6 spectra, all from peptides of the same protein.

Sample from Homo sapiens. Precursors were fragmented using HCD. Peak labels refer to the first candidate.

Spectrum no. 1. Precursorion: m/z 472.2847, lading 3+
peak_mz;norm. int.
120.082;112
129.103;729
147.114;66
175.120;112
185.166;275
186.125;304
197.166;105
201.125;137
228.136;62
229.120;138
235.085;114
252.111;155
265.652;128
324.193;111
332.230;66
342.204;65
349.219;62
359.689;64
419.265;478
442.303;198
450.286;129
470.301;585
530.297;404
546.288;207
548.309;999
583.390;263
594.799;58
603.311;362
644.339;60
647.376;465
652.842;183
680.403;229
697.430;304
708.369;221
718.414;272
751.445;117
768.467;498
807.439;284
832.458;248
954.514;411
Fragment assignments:
129.103 y1-H2O
147.114 y1
186.125 int GK
201.125 int ID-CO
228.136 int IN
229.120 int ID
265.652 y5-H2O(2+)
324.193 y6(2+)
332.230 y3
342.204 int IDI
349.219 b6(2+)
419.265 y4
442.303 a4
470.301 b4
530.297 y5-H2O
548.309 y5
583.390 b5
647.376 y6
680.403 b6-NH3
697.430 b6
718.414 y7
751.445 b7-NH3
768.467 b7
832.458 y8
First choice: KIDIINAVESGKK
P(correct): 99%

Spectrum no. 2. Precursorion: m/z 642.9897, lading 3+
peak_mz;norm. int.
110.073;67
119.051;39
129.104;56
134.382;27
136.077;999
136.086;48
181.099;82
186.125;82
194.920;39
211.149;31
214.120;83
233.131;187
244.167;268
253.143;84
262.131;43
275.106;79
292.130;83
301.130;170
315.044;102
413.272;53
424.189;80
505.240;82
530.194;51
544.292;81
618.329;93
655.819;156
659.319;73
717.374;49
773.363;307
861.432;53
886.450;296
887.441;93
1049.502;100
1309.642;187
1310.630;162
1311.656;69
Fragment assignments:
110.073 imm(H)
129.104 y1-H2O
136.077 imm(Y)
186.125 int NV-CO
214.120 int NV
244.167 y2
275.106 b2-NH3
292.130 b2
301.130 int YH
424.189 int PYY
505.240 b4
544.292 y4
618.329 b5
659.319 y5
773.363 y6
886.450 y7
1049.502 y8
1309.642 y10
First choice: YQNVLPYYLNDYHPK
P(correct): 99%

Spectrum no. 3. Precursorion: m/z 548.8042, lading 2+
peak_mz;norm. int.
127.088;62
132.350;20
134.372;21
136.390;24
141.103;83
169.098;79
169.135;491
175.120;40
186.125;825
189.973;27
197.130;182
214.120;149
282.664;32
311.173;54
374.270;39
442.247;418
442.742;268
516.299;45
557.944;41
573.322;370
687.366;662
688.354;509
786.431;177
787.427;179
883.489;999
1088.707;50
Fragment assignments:
169.135 int VP-CO
175.120 y1
186.125 a2
197.130 int VP
214.120 b2
311.173 b3
442.247 y8(2+)
516.299 y4
573.322 y5
687.366 y6
786.431 y7
787.427 y7 iso1
883.489 y8
First choice: NVPVNGPMLR
P(correct): 99%

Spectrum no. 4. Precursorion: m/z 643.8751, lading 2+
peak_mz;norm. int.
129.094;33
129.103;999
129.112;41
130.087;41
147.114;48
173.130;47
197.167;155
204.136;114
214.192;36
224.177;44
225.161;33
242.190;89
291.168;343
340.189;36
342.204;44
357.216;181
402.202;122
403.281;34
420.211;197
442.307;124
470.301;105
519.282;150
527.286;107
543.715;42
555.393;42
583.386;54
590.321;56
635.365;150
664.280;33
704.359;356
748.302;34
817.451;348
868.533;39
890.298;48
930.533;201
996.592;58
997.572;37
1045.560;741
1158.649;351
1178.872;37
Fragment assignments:
129.103 y1-H2O
130.087 y1-NH3
147.114 y1
204.136 y2
214.192 a2
224.177 b2-H2O
225.161 b2-NH3
242.190 b2
291.168 y3
340.189 b3-NH3
342.204 int IDI
357.216 b3
402.202 y4-H2O
420.211 y4
442.307 a4
470.301 b4
519.282 y5
555.393 a5
583.386 b5
590.321 y6
635.365 parent-NH3(2+)
704.359 y7
817.451 y8
930.533 y9
1045.560 y10
1158.649 y11
First choice: KIDIINAVESGK
P(correct): 99%

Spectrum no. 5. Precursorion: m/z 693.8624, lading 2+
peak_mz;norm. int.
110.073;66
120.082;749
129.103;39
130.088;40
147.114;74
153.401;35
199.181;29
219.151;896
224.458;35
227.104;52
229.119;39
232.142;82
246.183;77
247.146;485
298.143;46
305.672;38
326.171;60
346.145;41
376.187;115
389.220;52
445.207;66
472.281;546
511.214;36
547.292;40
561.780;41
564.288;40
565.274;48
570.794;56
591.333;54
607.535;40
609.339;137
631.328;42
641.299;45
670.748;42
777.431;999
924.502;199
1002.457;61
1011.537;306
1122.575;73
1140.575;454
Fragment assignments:
110.073 imm(H)
120.082 imm(F)
129.103 y1-H2O
130.088 y1-NH3
147.114 y1
219.151 a2
227.104 int PE
229.119 int VE
246.183 y2
247.146 b2
326.171 int PEV
376.187 b3
389.220 y7(2+)
445.207 b4-H2O
472.281 y4
570.794 y10(2+)
591.333 y5-H2O
609.339 y5
631.328 int PAHPEV
777.431 y7
924.502 y8
1011.537 y9
1122.575 y10-H2O
1140.575 y10
First choice: FVESFPAHPEVK
P(correct): 99%

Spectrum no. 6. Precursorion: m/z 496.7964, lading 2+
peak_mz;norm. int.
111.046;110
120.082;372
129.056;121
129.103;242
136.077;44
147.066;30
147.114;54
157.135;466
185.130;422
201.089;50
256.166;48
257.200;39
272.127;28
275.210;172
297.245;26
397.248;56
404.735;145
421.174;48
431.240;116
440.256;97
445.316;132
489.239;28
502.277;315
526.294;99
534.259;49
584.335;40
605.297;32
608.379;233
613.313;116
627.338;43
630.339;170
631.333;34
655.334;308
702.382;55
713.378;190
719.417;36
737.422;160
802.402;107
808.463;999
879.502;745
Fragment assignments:
129.103 y1-H2O
136.077 imm(Y)
147.114 y1
157.135 a2
185.130 b2
201.089 int AE
256.166 b3
257.200 y2-H2O
272.127 int AAE
275.210 y2
404.735 y7(2+)
421.174 int AEYG
440.256 y8(2+)
445.316 y4
605.297 b6
608.379 y5
719.417 y6-H2O
737.422 y6
808.463 y7
879.502 y8
First choice: IAAEYGIKK
P(correct): 99%

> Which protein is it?
Tigger transposable element-derived protein 4 (TIGD4, Q8IY51).

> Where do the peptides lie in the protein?
KIDIINAVESGK (26-37), KIDIINAVESGKK (26-38), IAAEYGIKK (42-50), NVPVNGPMLR (102-111), YQNVLPYYLNDYHPK (163-177), FVESFPAHPEVK (286-297).

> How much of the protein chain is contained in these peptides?
Coverage by residue: 59 of 512 (12%).